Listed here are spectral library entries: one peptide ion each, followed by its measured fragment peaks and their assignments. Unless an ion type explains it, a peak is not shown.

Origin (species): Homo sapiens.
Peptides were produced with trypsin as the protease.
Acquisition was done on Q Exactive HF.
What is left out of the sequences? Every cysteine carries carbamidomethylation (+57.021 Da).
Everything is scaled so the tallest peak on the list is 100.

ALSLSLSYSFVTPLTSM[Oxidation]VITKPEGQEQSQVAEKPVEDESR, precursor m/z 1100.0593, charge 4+
120.081   19.9 = immonium F
136.075   21.5 = immonium Y
157.133   20.2 = a2
173.128   26.4 = int(LS-CO)
175.119   19.8 = y1
185.129   34.3 = b2
201.123   33.5 = int(LS)
235.107   23.5 = int(SF)
254.150   52.6 = b3-H2O
262.151   24.4 = y2
270.146   19.0 = int(SLS-H2O)
272.161   49.5 = b3
288.156   21.5 = int(SLS)
367.234   30.9 = b4-H2O
391.194   24.5 = y3
435.225   23.4 = int(SFVT)
454.267   41.7 = b5-H2O
472.276   25.1 = b5
831.385   96.9 = y7
958.460   14.6 = y17++
959.482   32.1 = y8
1043.529   82.5 = y28+++
1071.513   73.9 = y19++
1077.209   50.9 = y29+++
1088.522   21.1 = y9
1110.230   22.2 = y30+++
1135.546   21.5 = y20++
1159.575   71.0 = y10
1186.070   26.3 = y21++
1186.576   45.7 = y21++ iso1
1188.256   14.5 = y32+++
1188.595   49.2 = y32+++ iso1
1242.626   45.8 = y22++
1258.626   15.0 = y11
1409.194   30.6 = y25++
1459.713   24.7 = y26++
1532.775   33.2 = y28-CH4SO++
1564.775   100.0 = y28++
1583.299   19.5 = y29-CH4SO++
1615.299   32.3 = y29++
1615.806   74.5 = y29++ iso1
2142.022   17.3 = y19
Certainty: secure, 99%

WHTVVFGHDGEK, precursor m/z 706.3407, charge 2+
110.071   41.2 = immonium H
120.081   3.6 = immonium F
129.102   23.8 = y1-H2O
130.086   7.6 = y1-NH3
147.113   16.0 = y1
159.092   21.4 = immonium W
239.114   10.5 = int(HT)
296.151   9.0 = a2
304.164   5.9 = int(VFG)
324.146   100.0 = b2
333.177   21.4 = y3
407.181   8.0 = b3-H2O
425.193   12.5 = b3
448.203   30.0 = y4
457.183   5.1 = int(FGHD)
506.250   4.4 = b4-H2O
585.263   9.7 = y5
604.297   18.8 = y11-H2O++
613.304   11.4 = y11++
623.336   7.2 = b5
624.286   7.6 = b11-H2O++
642.284   15.3 = y6
697.336   12.6 = p-H2O++
697.831   13.8 = p-NH3++
771.341   5.4 = y7-H2O
789.354   24.3 = y7
870.409   5.1 = y8-H2O
888.422   21.9 = y8
969.486   3.7 = y9-H2O
987.490   20.8 = y9
1070.528   15.6 = y10-H2O
1071.519   3.6 = y10-NH3
1088.538   51.3 = y10
Certainty: secure, 99%

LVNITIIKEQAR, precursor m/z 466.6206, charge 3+
175.119   33.9 = y1
185.165   100.0 = a2
213.160   27.0 = b2
311.172   14.5 = int(NIT-H2O)
327.204   8.3 = b3
329.182   10.0 = int(NIT)
374.216   7.4 = y3
479.789   18.0 = y8++
503.257   20.0 = y4
536.331   7.3 = y9++
593.352   14.6 = y10++
631.353   36.3 = y5
857.522   28.4 = y7
958.569   59.2 = y8
Certainty: secure, 99%